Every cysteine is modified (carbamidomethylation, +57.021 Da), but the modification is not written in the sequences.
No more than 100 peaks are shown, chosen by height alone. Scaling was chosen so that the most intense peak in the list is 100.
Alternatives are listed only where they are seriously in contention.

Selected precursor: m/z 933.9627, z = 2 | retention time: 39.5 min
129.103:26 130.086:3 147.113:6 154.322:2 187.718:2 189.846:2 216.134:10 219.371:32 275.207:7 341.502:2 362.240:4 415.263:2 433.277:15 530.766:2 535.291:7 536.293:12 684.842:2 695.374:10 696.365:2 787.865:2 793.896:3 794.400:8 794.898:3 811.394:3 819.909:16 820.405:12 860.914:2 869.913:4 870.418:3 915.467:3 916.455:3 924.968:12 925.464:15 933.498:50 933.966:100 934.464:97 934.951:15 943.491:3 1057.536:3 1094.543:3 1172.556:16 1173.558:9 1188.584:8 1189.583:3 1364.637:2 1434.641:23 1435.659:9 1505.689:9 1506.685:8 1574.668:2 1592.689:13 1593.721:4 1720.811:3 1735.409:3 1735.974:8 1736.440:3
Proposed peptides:
1) LDETNRTLNDFDASKK (confidence 0.99)
Modifications: none; Calculated monoisotopic mass: 1865.9119 Da; Precursor neutral mass: 1865.911 Da
What each peak is:
* 933.966 = precursor++
* 934.464 = precursor++ M+1
* 129.103 = y1-H2O
* 1434.641 = b12
* 819.909 = y14++
* 1172.556 = b10
* 925.464 = precursor-NH3++
* 433.277 = y4
* 820.405 = y14++ M+1
* 924.968 = precursor-H2O++
* 695.374 = y6
* 216.134 = internal SK
* 1505.689 = b13
* 1173.558 = b10 M+1
* 1506.685 = b13 M+1
* 275.207 = y2
* 147.113 = y1
* 362.240 = y3
* 943.491 = b8
* 1720.811 = b15
* 130.086 = y1-NH3
* 811.394 = y14-NH3++
* 1057.536 = b9
* 860.914 = b15++
* 787.865 = b14-H2O++
* 415.263 = y4-H2O

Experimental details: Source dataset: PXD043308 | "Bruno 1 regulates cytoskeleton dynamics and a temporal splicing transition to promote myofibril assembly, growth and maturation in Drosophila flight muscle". Source species: Drosophila melanogaster. Conditions of this sample: material: flight muscle. Protease: trypsin. These are HCD spectra acquired on Q Exactive HF.